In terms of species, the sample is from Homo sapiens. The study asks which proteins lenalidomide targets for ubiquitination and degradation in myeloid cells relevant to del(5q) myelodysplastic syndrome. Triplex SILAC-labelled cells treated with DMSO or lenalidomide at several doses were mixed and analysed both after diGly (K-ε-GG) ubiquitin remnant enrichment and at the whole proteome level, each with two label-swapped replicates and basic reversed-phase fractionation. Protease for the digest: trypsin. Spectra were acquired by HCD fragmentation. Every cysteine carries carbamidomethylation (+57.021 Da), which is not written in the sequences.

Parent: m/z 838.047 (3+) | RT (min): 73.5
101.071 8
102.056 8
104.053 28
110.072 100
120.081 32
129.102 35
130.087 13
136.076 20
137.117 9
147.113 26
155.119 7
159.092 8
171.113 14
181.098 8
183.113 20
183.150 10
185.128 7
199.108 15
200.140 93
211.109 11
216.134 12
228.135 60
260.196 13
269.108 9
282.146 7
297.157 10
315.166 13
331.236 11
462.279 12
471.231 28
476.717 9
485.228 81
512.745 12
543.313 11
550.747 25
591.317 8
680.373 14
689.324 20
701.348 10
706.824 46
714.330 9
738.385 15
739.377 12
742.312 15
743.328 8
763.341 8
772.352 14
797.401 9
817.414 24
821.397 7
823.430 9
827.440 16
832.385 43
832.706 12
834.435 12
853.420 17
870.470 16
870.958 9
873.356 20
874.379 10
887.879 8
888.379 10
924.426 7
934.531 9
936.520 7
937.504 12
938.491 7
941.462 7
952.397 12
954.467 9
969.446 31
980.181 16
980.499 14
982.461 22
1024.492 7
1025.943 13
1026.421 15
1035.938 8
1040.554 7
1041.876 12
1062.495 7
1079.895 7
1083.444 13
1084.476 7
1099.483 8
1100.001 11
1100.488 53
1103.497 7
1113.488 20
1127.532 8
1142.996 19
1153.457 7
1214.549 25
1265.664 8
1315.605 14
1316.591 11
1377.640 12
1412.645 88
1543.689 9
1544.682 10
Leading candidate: NLSKEEMHMPTTMEDFEMALK [0.99]
Calculated monoisotopic mass: 2511.1154 Da; Share of listed intensity explained: 67%; Protein: Katanin p60 ATPase-containing subunit A1 (KATNA1, O75449); Location: 447-467
Marked peaks: 102.06 is immonium E | 104.05 is immonium M | 110.07 is immonium H | 120.08 is immonium F | 129.10 is y1-H2O | 130.09 is y1-NH3 | 147.11 is y1 | 171.11 is int. PT-CO | 181.10 is int. PT-H2O | 185.13 is int. AL | 199.11 is int. PT | 200.14 is a2 | 211.11 is b2-NH3 | 216.13 is int. SK | 228.14 is b2 | 260.20 is y2 | 269.11 is int. MH | 297.16 is b3-H2O | 315.17 is b3 | 331.24 is y3 | 462.28 is y4 | 476.72 is b8-NH3^2 | 485.23 is b8^2 | 550.75 is b9^2 | 591.32 is y5 | 701.35 is b6 | 706.82 is y12^2 | 738.39 is y6 | 763.34 is y13-H2O^2 | 772.35 is y13^2 | 832.39 is b7 | 853.42 is y7 | 887.88 is b15^2 | 888.38 is b15^2+i | 952.40 is b16-H2O^2 | 969.45 is b8 | 982.46 is y8 | 1025.94 is b17^2 | 1026.42 is y17-H2O^2 | 1083.44 is b9-NH3 | 1099.48 is y18^2 | 1100.49 is b9 | 1113.49 is y9 | 1143.00 is y19^2 | 1214.55 is y10 | 1315.61 is y11 | 1412.65 is y12 | 1543.69 is y13 | 1544.68 is y13+i